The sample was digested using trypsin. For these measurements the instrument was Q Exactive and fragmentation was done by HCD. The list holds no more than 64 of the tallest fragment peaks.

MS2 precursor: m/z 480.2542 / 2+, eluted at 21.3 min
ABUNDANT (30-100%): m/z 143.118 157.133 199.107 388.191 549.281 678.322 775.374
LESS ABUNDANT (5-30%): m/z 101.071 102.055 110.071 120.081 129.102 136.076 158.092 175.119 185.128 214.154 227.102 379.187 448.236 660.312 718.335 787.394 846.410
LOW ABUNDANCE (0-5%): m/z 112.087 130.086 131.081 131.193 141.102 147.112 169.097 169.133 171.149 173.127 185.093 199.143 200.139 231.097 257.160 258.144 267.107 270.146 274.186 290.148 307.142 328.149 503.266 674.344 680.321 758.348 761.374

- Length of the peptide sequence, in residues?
  8 amino acid residues.

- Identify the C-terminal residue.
  Arginine, R.

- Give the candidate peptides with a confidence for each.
  LAPETC[+71.0371]VR - very likely

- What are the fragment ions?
  102.055 (E immonium), 112.087 (R-17 immonium), 141.102 (int AP-28), 157.133 (a2), 158.092 (y1-17), 169.097 (int AP), 175.119 (y1), 185.128 (b2), 199.107 (int PE-28), 227.102 (int PE), 231.097 (int ET), 257.160 (y2-17), 274.186 (y2), 328.149 (int PET), 379.187 (y6-18^2+), 388.191 (y6^2+), 448.236 (y3), 549.281 (y4), 660.312 (y5-18), 678.322 (y5), 758.348 (y6-17), 775.374 (y6), 846.410 (y7)

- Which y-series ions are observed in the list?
  y1, y2, y3, y4, y5, y6 and y7.

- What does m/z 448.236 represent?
  Ion: y3. m/z: 448.236. Corresponds to the last 3 residues (CVR), charge 1+.

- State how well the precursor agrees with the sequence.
  Calc. m/z 480.2526, error +3.4 ppm.